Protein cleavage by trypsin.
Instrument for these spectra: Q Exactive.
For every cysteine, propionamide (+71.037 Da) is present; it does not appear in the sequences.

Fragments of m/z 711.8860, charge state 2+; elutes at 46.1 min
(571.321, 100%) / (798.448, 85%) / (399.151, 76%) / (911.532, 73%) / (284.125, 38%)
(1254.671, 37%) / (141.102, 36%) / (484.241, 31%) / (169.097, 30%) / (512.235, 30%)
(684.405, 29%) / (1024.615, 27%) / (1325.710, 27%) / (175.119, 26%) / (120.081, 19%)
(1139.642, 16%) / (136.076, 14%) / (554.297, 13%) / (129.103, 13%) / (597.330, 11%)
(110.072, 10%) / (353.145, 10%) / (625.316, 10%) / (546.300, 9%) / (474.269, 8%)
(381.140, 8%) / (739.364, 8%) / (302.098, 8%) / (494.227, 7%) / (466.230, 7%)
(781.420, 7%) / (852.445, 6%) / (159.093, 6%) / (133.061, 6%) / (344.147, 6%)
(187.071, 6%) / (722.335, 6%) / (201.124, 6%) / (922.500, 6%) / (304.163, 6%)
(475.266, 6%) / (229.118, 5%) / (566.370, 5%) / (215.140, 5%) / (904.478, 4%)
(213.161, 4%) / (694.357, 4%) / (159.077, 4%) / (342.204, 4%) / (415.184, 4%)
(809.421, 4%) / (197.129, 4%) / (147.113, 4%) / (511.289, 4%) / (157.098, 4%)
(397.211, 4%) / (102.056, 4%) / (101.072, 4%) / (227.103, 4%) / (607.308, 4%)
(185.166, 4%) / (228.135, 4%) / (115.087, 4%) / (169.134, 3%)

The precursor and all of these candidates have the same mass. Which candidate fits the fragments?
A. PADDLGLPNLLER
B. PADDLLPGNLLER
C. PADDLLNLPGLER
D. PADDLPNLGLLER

C, that is, PADDLLNLPGLER.

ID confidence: very high
Fragment assignments: 175.12 = y1; 304.16 = y2; 474.27 = y4; 571.32 = y5; 684.41 = y6; 798.45 = y7; 911.53 = y8; 1024.62 = y9; 1139.64 = y10; 1254.67 = y11; 1325.71 = y12; 169.10 = b2; 284.13 = b3; 399.15 = b4; 512.24 = b5; 625.32 = b6; 739.36 = b7; 852.45 = b8; 554.30 = y5-17; 781.42 = y7-17; 381.14 = b4-18; 494.23 = b5-18; 607.31 = b6-18; 722.34 = b7-17; 141.10 = a2; 484.24 = a5; 159.08 = internal AD-28; 187.07 = internal AD; 201.12 = internal DL-28; 228.14 = internal LN; 229.12 = internal DL; 302.10 = internal ADD; 342.20 = internal DLL; 344.15 = internal DDL; 397.21 = internal PGLE; 415.18 = internal ADDL; 102.06 = immonium E